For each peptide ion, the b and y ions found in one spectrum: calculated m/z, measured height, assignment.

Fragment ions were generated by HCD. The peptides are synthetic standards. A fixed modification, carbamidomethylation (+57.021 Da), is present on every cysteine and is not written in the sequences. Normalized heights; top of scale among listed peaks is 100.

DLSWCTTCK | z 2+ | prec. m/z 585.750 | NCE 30
```
147.113, int 11 y1
229.118, int 45 b2
307.143, int 16 y2
316.150, int 14 b3
408.191, int 15 y3
428.178, int 9 y6^2+
471.694, int 5 y7^2+
509.239, int 26 y4
669.269, int 81 y5
855.349, int 48 y6
942.381, int 100 y7
```

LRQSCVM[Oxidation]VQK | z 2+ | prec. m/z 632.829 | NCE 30
```
147.113, int 81 y1
270.192, int 23 b2
275.171, int 63 y2
372.695, int 21 b6^2+
374.240, int 35 y3
446.212, int 84 b7^2+
495.747, int 29 b8^2+
521.275, int 18 y4
559.776, int 9 b9^2+
645.314, int 21 b5
744.382, int 75 b6
891.418, int 97 b7
990.486, int 100 b8
995.465, int 16 y8
1118.545, int 81 b9
```

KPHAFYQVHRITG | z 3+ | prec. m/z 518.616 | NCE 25
```
177.087, int 3 y2
226.155, int 56 b2
290.171, int 2 y3
292.169, int 20 y5^2+
341.703, int 11 y6^2+
363.214, int 4 b3
372.695, int 5 b6^2+
405.733, int 3 y7^2+
436.724, int 34 b7^2+
446.272, int 14 y4
486.259, int 20 b8^2+
487.264, int 5 y8^2+
554.788, int 6 b9^2+
560.799, int 5 y9^2+
581.319, int 3 b5
583.331, int 42 y5
596.317, int 14 y10^2+
632.839, int 4 b10^2+
664.847, int 100 y11^2+
682.399, int 23 y6
689.381, int 3 b11^2+
713.373, int 61 y12^2+
744.383, int 5 b6
810.458, int 4 y7
872.441, int 10 b7
971.510, int 4 b8
973.521, int 2 y8
1120.590, int 3 y9
1191.627, int 2 y10
```

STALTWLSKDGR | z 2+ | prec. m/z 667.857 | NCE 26
```
175.119, int 2 y1
189.087, int 8 b2
232.140, int 92 y2
260.124, int 39 b3
347.167, int 17 y3
373.208, int 18 b4
431.233, int 9 y7^2+
474.256, int 22 b5
475.262, int 18 y4
481.756, int 30 y8^2+
538.298, int 30 y9^2+
562.294, int 59 y5
573.817, int 49 y10^2+
624.341, int 9 y11^2+
660.335, int 12 b6
675.378, int 67 y6
861.458, int 96 y7
962.505, int 100 y8
1075.589, int 19 y9
1103.573, int 66 b10
1146.627, int 16 y10
```

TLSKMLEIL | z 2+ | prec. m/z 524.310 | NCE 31
```
132.102, int 66 y1
215.139, int 33 b2
245.186, int 35 y2
561.307, int 16 b5
674.391, int 22 b6
803.433, int 100 b7
833.480, int 37 y7
916.517, int 15 b8
```